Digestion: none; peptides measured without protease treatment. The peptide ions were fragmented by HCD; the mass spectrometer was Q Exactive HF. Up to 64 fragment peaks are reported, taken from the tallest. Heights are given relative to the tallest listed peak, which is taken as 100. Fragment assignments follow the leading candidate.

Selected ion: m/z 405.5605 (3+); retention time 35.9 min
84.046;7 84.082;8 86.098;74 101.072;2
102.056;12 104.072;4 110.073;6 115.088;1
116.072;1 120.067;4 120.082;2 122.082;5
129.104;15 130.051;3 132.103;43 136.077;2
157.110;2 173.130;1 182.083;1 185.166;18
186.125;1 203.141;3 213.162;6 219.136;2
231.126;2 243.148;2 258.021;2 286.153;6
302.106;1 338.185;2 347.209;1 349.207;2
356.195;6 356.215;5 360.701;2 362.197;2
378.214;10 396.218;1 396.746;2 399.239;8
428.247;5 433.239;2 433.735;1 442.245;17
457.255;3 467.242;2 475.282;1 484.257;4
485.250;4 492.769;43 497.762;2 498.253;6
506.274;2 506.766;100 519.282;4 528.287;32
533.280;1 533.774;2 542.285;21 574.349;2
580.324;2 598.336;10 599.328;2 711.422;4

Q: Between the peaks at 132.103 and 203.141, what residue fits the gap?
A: With a residue mass of 71.037, alanine (A) matches the gap of 71.038.

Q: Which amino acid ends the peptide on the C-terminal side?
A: Leucine or isoleucine, written L/I.

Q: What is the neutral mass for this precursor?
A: 1213.660 Da. Working: subtract the proton mass 1.00728 from the m/z, then multiply by 3.

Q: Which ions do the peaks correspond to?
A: 84.046 imm E-H2O, 86.098 imm L/I, 101.072 imm Q, 102.056 imm E, 132.103 y(1), 203.141 y(2), 286.153 b(2), 378.214 b(6)^2, 399.239 b(3), 433.239 b(7)-H2O^2, 433.735 b(7)-NH3^2, 442.245 b(7)^2, 485.250 int EARQ, 497.762 b(8)-H2O^2, 498.253 b(8)-NH3^2, 506.766 b(8)^2, 528.287 b(4), 533.280 b(9)-H2O^2, 533.774 b(9)-NH3^2, 542.285 b(9)^2, 598.336 y(5)-H2O

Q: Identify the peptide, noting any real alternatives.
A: RELEARQEAL (confident)

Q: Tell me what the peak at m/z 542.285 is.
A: m/z 542.285 = b(9)^2; the first 9 residues (RELEARQEA), charge 2+.

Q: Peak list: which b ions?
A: b2, b3, b4, b6, b7, b8 and b9.

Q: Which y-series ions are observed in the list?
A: y1 and y2.